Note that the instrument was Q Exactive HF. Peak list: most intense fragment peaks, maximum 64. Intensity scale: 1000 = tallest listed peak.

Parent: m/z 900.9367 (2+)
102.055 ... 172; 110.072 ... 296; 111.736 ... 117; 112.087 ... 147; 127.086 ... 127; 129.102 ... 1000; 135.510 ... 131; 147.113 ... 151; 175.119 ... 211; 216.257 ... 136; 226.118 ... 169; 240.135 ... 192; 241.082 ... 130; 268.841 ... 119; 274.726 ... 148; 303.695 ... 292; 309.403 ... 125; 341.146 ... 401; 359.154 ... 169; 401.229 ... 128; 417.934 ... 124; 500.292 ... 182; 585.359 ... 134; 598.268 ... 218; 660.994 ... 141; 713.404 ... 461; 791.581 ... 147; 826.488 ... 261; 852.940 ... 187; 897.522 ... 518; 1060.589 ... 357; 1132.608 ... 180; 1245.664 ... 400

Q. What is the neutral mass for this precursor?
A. 1799.859 Da, from (m/z − 1.00728) × 2.

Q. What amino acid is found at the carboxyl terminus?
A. R = arginine.

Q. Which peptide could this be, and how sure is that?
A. VDGSVNAYAINVS[+79.9663]QKR
Conf.: almost certain
Competing matches: none in contention

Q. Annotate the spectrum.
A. [(175.119, "y1"), (598.268, "y4"), (359.154, "b4"), (500.292, "y4-H3PO4"), (713.404, "y6-H3PO4"), (826.488, "y7-H3PO4"), (897.522, "y8-H3PO4"), (1060.589, "y9-H3PO4"), (1245.664, "y11-H3PO4"), (341.146, "b4-H2O"), (112.087, "imm R-NH3")]